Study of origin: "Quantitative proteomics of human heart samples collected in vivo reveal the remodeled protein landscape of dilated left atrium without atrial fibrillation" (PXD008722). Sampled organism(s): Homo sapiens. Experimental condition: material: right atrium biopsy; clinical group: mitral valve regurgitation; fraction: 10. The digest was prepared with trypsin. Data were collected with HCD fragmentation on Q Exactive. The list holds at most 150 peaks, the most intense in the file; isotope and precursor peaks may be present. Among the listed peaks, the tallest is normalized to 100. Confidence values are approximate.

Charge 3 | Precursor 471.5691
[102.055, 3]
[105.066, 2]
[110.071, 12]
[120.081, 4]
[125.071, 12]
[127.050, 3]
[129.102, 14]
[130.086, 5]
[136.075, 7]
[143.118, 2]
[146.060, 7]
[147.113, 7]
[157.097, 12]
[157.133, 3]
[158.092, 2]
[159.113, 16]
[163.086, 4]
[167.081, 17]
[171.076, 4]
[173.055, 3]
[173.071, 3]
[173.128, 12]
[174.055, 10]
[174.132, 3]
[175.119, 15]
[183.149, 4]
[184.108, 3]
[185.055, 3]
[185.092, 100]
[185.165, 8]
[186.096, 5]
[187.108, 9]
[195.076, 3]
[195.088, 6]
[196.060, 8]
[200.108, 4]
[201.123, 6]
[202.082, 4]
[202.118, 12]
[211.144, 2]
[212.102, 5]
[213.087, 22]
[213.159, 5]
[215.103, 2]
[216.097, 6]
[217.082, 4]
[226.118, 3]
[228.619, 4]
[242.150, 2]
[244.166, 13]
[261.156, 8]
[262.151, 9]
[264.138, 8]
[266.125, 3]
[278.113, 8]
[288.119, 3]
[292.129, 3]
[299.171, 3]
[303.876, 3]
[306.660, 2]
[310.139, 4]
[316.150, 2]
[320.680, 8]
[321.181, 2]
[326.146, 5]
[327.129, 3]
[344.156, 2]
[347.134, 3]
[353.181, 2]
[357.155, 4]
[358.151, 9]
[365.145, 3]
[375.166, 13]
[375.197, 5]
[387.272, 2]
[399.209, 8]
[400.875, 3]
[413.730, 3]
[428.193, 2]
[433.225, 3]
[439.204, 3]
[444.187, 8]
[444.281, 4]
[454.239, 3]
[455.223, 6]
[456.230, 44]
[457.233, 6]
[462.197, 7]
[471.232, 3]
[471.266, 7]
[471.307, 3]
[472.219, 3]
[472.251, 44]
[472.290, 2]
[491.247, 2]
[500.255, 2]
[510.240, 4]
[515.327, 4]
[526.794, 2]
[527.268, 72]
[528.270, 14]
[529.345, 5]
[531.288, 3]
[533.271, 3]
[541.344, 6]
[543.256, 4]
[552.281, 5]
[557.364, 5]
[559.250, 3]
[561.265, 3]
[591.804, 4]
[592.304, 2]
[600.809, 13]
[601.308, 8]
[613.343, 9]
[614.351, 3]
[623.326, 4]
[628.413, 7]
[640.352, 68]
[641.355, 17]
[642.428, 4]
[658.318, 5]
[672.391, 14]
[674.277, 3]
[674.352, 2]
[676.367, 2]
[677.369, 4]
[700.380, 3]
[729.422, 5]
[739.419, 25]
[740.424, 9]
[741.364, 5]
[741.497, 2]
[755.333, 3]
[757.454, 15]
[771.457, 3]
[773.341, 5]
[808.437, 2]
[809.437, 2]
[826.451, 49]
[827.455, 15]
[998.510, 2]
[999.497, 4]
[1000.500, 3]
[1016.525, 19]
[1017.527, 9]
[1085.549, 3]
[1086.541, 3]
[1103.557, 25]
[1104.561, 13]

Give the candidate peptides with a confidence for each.
DPPSW(kyn)SVLAGHSR
Match confidence: 90%

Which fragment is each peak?
175.12  y1+
262.15  y2+
399.21  y3+
200.11  y3++
456.23  y4+
228.62  y4++
527.27  y5+
264.14  y5++
640.35  y6+
320.68  y6++
739.42  y7+
826.45  y8+
413.73  y8++
1016.53  y9+
1103.56  y10+
552.28  y10++
600.81  y11++
400.88  y11+++
433.23  y12+++
213.09  b2+
310.14  b3+
674.28  b6+
773.34  b7+
158.09  y1-NH3+
439.20  y4-NH3+
510.24  y5-NH3+
623.33  y6-NH3+
808.44  y8-H2O+
998.51  y9-H2O+
999.50  y9-NH3+
500.26  y9-NH3++
1085.55  y10-H2O+
591.80  y11-H2O++
195.08  b2-H2O+
292.13  b3-H2O+
755.33  b7-H2O+
185.09  a2+
159.11  internal-SV-CO
185.17  internal-VL-CO
187.11  internal-SV
195.09  internal-GH
213.16  internal-VL
242.15  internal-LAG
266.13  internal-AGH
278.11  internal-SW(kyn)
347.13  internal-SW(kyn)S-H2O
357.16  internal-PSW(kyn)-H2O
365.15  internal-SW(kyn)S
375.17  internal-PSW(kyn)
462.20  internal-PSW(kyn)S
472.22  internal-PPSW(kyn)
559.25  internal-PPSW(kyn)S
561.27  internal-PSW(kyn)SV
658.32  internal-PPSW(kyn)SV
674.35  internal-PSW(kyn)SVL
110.07  imm. H
186.10  a2+ isotope
321.18  y6++ isotope
457.23  y4+ isotope
528.27  y5+ isotope
592.30  y11-H2O++ isotope
601.31  y11++ isotope
641.36  y6+ isotope
740.42  y7+ isotope
809.44  y8-H2O+ isotope
827.46  y8+ isotope
1000.50  y9-NH3+ isotope
1017.53  y9+ isotope
1104.56  y10+ isotope